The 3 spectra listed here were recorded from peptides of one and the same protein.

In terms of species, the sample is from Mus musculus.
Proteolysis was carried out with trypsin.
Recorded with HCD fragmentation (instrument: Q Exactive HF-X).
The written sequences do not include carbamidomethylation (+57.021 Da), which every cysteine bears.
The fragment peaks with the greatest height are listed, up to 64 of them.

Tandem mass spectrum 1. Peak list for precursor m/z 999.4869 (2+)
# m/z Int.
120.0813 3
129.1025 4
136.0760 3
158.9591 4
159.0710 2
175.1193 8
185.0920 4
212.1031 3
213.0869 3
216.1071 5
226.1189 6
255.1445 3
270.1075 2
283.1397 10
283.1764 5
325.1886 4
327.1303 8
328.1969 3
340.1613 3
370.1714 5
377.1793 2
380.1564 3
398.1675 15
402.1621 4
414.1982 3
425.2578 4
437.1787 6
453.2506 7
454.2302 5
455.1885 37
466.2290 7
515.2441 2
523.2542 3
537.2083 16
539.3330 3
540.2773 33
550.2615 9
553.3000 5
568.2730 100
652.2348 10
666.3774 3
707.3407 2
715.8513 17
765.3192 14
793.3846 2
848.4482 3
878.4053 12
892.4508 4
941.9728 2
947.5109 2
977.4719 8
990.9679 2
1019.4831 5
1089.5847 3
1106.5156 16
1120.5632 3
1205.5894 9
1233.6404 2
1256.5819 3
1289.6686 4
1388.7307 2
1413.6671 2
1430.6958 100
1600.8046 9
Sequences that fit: {"DPGGAGLPQVEVILDCSDR": "almost certain"}
Assignments: 175.1193 y1 | 185.0920 a2 | 212.1031 int PGG | 213.0869 b2 | 226.1189 int PQ | 270.1075 b3 | 283.1397 int PGGA | 325.1886 int PQV | 327.1303 b4 | 340.1613 int PGGAG | 370.1714 a5 | 377.1793 y3 | 380.1564 b5-H2O | 398.1675 b5 | 437.1787 b6-H2O | 454.2302 int PQVE | 455.1885 b6 | 537.2083 y4 | 540.2773 a7 | 550.2615 b7-H2O | 553.3000 int PQVEV | 568.2730 b7 | 652.2348 y5 | 707.3407 y12-NH3^2+ | 715.8513 y12^2+ | 765.3192 y6 | 793.3846 b9 | 878.4053 y7 | 892.4508 b10 | 941.9728 y18^2+ | 977.4719 y8 | 990.9679 prec-NH3^2+ | 1106.5156 y9 | 1120.5632 b12 | 1205.5894 y10 | 1233.6404 b13 | 1413.6671 y12-NH3 | 1430.6958 y12 | 1600.8046 y14

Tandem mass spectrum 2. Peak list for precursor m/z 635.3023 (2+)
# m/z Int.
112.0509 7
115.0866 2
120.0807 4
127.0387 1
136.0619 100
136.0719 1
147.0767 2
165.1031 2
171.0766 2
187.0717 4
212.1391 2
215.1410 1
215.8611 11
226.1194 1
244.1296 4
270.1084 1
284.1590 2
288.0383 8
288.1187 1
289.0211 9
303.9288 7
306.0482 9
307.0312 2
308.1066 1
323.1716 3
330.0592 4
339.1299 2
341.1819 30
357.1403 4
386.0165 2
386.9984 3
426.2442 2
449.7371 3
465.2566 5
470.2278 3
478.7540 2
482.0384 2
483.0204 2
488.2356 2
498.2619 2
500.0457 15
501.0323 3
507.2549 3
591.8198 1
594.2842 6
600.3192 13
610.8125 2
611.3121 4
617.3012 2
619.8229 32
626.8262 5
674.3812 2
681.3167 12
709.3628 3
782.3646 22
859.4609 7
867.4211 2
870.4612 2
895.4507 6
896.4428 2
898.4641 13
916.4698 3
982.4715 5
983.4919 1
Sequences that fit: {"ADTSLTSSTSSGR": "almost certain"}
Assignments: 187.0717 b2 | 270.1084 b3-H2O | 288.1187 b3 | 357.1403 b4-H2O | 470.2278 b5-H2O | 488.2356 b5 | 507.2549 y5 | 594.2842 y6 | 681.3167 y7 | 782.3646 y8 | 895.4507 y9

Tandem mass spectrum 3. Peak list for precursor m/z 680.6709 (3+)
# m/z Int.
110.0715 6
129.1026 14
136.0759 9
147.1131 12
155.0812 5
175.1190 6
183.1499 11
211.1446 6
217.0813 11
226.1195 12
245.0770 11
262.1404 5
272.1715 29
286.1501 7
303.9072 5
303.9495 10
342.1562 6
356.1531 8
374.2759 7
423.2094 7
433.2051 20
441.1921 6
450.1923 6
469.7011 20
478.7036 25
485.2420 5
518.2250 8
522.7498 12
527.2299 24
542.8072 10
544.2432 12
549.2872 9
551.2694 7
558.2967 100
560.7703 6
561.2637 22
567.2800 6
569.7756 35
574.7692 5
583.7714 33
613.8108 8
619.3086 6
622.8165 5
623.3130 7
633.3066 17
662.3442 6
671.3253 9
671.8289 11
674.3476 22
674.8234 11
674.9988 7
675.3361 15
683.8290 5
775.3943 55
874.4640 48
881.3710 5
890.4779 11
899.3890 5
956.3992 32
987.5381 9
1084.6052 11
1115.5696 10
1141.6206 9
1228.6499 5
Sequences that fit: {"ERHQCTSGPIVTLQGNDK": "almost certain"}
Assignments: 110.0715 immonium H | 129.1026 y1-H2O | 147.1131 y1 | 155.0812 int GP | 183.1499 int PI-CO | 211.1446 int PI | 262.1404 y2 | 286.1501 b2 | 356.1531 b5^2+ | 423.2094 b3 | 433.2051 y4 | 441.1921 b7-H2O^2+ | 450.1923 b7^2+ | 469.7011 b8-H2O^2+ | 478.7036 b8^2+ | 518.2250 b9-H2O^2+ | 527.2299 b9^2+ | 542.8072 y10^2+ | 551.2694 b4 | 561.2637 y5 | 574.7692 b10-H2O^2+ | 583.7714 b10^2+ | 633.3066 b11^2+ | 674.3476 y6 | 674.8234 b12-H2O^2+ | 674.9988 prec-NH3^3+ | 675.3361 prec-NH3^3+ 13C | 683.8290 b12^2+ | 775.3943 y7 | 874.4640 y8 | 881.3710 b7-H2O | 956.3992 b8 | 987.5381 y9 | 1084.6052 y10 | 1141.6206 y11 | 1228.6499 y12

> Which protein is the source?
Synaptopodin-2 (Synpo2, Q91YE8).

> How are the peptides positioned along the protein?
ERHQCTSGPIVTLQGNDK (200-217), ADTSLTSSTSSGR (244-256), DPGGAGLPQVEVILDCSDR (265-283).

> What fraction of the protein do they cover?
Of 1087 residues, they cover 50 (5%).